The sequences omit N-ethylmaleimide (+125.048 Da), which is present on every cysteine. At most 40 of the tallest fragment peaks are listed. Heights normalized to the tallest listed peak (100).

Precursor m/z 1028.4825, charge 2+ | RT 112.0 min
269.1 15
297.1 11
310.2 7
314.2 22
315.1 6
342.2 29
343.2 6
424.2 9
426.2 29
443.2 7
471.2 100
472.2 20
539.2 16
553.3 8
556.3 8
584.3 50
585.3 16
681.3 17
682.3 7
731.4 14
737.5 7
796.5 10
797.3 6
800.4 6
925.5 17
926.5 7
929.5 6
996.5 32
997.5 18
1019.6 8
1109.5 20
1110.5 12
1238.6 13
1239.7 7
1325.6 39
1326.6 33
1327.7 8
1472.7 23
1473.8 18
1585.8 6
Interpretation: CLELFSELAEDKENYK
P(correct): 99%
Modifications: only the fixed ones
Calculated monoisotopic mass: 2054.9507 Da
Precursor mass error: -0.1 ppm
Intensity explained: 86%
Cleavages seen: 13 of 15
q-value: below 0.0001
Residues whose order the peaks leave open: C1-L2, Y15-K16
Fragment annotation:
310.2: y2
314.2: a2
342.2: b2
424.2: y3
443.2: a3
471.2: b3
472.2: b3 isotope
553.3: y4
556.3: a4
584.3: b4
585.3: b4 isotope
681.3: y5
682.3: y5 isotope
731.4: b5
796.5: y6
797.3: y6 isotope
800.4: b6-H2O
925.5: y7
926.5: y7 isotope
929.5: b7-H2O
996.5: y8
997.5: y8 isotope
1019.6: precursor-H2O²⁺
1109.5: y9
1110.5: y9 isotope
1238.6: y10
1239.7: y10 isotope
1325.6: y11
1326.6: y11 isotope
1472.7: y12
1473.8: y12 isotope
1585.8: y13

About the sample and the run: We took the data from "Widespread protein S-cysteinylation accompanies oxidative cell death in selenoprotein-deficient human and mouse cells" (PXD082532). Organisms in this study: Homo sapiens and Mus musculus. Sample conditions: extract: in-gel tryptic digest. The proteins had been digested by trypsin. Acquisition details: instrument Orbitrap Fusion Lumos, fragmentation HCD. Expect fragment mass errors of up to 0.5 m/z.